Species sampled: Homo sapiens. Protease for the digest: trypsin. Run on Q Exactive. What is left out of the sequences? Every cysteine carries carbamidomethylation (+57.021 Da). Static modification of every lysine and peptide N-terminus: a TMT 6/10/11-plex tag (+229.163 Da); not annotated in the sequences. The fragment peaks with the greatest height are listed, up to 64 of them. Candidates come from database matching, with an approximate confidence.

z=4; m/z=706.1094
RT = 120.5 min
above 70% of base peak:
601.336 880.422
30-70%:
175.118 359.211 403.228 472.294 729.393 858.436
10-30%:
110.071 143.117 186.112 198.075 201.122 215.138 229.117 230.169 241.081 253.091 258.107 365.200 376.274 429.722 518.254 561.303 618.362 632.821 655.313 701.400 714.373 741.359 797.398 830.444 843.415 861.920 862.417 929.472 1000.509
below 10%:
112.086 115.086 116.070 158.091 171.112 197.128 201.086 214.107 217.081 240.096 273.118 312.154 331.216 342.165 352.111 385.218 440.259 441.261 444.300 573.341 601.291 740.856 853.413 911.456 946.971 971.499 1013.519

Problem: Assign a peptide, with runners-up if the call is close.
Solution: EIEQEAAVELSQ[Deamidated]LRDPQHDLDR (prob. 95%)

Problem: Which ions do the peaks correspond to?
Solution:
601.336: b3
880.422: y7
175.118: y1
472.294: b2
729.393: b4
858.436: b5
359.211: b1
403.228: y3
929.472: b6
1000.509: b7
797.398: y13++
862.417: y7-H2O
110.071: imm(H)
230.169: whole tag
201.122: int. LS
258.107: int. EQ
143.117: int. AV-CO
655.313: y5
229.117: int. VE
741.359: y12++ 13C
518.254: y4
632.821: y10++
830.444: a5
861.920: y14++
701.400: a4
253.091: int. HD
573.341: a3
740.856: y12++
331.216: a1
240.096: int. EQ-H2O
444.300: a2
112.086: imm(R-NH3)
158.091: y1-NH3
946.971: y16++
911.456: y15++
385.218: y3-H2O
217.081: int. SQ[Deamidated]
273.118: y2-NH3
853.413: y14-NH3++
201.086: int. EA
171.112: int. AV
971.499: b15++

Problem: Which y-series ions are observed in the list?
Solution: y1, y3, y4, y5, y7, y10, y12, y13, y14, y15 and y16.

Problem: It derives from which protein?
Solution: Cytochrome b-c1 complex subunit Rieske, mitochondrial (UQCRFS1, P47985), residues 183 to 204.